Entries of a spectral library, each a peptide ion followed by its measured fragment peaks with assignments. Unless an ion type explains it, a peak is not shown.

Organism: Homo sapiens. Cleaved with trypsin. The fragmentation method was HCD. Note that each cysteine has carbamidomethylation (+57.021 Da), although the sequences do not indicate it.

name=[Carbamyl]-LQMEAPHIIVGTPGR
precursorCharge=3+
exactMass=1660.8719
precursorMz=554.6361
peak, m/z, I, assignment
1, 101.071, 11, imm. Q
2, 102.055, 10, imm. E
3, 110.072, 64, imm. H
4, 129.102, 48, a1
5, 175.119, 22, y1
6, 207.113, 15, y4-NH3^2
7, 312.167, 13, y3-NH3
8, 329.193, 20, y3
9, 348.203, 10, int. PHI
10, 416.195, 9, b3
11, 430.242, 8, y4
12, 487.262, 72, y5
13, 586.331, 82, y6
14, 699.416, 100, y7
15, 812.499, 42, y8
16, 850.381, 7, b7
17, 949.566, 8, y9
18, 1046.611, 23, y10
Conf.: very strong, 99%

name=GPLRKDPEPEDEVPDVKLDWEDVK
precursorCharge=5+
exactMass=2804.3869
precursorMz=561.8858
peak, m/z, I, assignment
1, 102.055, 10, imm. E
2, 129.102, 24, y1-H2O
3, 130.086, 6, y1-NH3
4, 147.113, 13, y1
5, 159.092, 8, imm. W
6, 185.092, 5, int. DP-CO
7, 199.108, 7, int. PE-CO
8, 213.087, 23, int. DP
9, 227.103, 16, int. PE
10, 228.171, 7, y2-H2O
11, 245.077, 4, int. ED
12, 246.181, 35, y2
13, 312.155, 11, int. VPD
14, 342.129, 10, int. DPE
15, 361.208, 3, y3
16, 447.243, 4, b8^2
17, 448.566, 31, y11^3
18, 471.171, 4, int. EPED
19, 516.772, 4, y8^2
20, 553.333, 3, int. PDVKL
21, 566.306, 14, y9^2
22, 608.801, 5, b11-H2O^2
23, 617.807, 35, b11^2
24, 623.820, 7, y10^2
25, 663.839, 3, y11-NH3^2
26, 667.394, 7, b6
27, 672.346, 84, y11^2
28, 676.332, 6, y5
29, 682.328, 100, b12^2
30, 731.862, 15, b13^2
31, 771.869, 3, b14-NH3^2
32, 791.358, 7, y6
33, 886.438, 4, y7-H2O
34, 893.488, 9, b8
35, 904.441, 13, y7
36, 1032.533, 6, y8
37, 1131.610, 4, y9
Conf.: very strong, 99%